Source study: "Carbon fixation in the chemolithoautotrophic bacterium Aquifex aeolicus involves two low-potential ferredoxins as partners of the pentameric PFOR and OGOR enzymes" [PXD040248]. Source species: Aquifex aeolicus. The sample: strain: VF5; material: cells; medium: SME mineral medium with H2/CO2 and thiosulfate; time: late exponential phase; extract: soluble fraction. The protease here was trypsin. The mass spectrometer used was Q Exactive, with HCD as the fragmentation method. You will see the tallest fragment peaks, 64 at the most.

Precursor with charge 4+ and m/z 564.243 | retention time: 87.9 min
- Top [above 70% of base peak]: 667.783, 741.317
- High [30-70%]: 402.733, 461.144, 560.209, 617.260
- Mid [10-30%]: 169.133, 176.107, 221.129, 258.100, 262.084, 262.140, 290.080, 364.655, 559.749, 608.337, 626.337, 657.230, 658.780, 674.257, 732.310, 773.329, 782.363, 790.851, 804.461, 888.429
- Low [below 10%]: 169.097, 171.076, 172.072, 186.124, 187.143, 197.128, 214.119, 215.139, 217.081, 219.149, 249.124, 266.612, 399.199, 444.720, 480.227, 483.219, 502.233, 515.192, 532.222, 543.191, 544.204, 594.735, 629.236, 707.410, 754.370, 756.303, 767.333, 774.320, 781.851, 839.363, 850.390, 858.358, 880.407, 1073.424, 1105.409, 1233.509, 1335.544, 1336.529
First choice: none found
Neutral mass: 2252.943 Da